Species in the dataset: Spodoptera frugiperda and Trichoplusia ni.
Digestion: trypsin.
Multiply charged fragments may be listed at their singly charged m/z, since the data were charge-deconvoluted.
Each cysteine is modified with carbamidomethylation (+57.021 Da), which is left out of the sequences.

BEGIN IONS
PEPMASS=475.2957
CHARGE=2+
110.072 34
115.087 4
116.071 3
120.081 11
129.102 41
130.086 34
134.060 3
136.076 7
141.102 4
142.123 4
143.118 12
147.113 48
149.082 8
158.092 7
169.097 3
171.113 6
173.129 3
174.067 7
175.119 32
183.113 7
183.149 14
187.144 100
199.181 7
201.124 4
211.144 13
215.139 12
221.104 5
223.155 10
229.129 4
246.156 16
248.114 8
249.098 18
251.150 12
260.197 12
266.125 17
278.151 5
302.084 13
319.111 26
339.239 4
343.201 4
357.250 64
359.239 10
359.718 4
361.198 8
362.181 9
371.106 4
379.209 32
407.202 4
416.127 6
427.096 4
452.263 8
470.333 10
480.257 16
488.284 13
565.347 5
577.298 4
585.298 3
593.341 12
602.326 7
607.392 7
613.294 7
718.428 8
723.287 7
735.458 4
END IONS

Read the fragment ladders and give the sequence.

The neutral mass of the precursor (m/z 475.2957, 2+) is 948.577 Da.

y series, read from the C-terminus, beginning at water plus a proton (19.018):
y1 147.113: +128.095 = K
y2 260.197: +113.084 = L/I
y3 357.250: +97.053 = P
y4 470.333: +113.083 = L/I
y5 607.392: +137.059 = H
y6 735.458: +128.066 = Q
Interval from the last y ion to the full peptide (MH+): 214.13 = possibly L/I + T (order not shown)

b ladder as read from the N-terminus, with a proton (1.007) as the base:
b2 215.139: +214.132 = possibly L/I + T (order not shown)
b3 343.201: +128.062 = Q
b4 480.257: +137.056 = H
b5 593.341: +113.084 = L/I
From the final b ion to the full peptide (MH+, water subtracted): 338.23 = a gap that this step does not resolve

Together the steps give (214.132 Da)QHLPLK, with each open stretch written as its mass. L stands for leucine or isoleucine, which have the same mass.

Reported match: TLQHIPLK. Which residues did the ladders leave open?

214.132 = TL (calculated 214.132)
The peptide's calculated mass is 948.576 Da.

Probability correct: 99%
Peak identities:
110.07 → immonium H
129.10 → y1-H2O+
130.09 → y1-NH3+
147.11 → y1+
183.15 → int(IP-CO)
187.14 → a2+
211.14 → int(IP)
215.14 → b2+
223.16 → int(HI-CO)
251.15 → int(HI)
260.20 → y2+
266.13 → int(QH)
339.24 → y3-H2O+
343.20 → b3+
357.25 → y3+
359.72 → y6-NH3++
379.21 → int(LQH)
452.26 → a4+
470.33 → y4+
480.26 → b4+
565.35 → a5+
593.34 → b5+
607.39 → y5+
718.43 → y6-NH3+
735.46 → y6+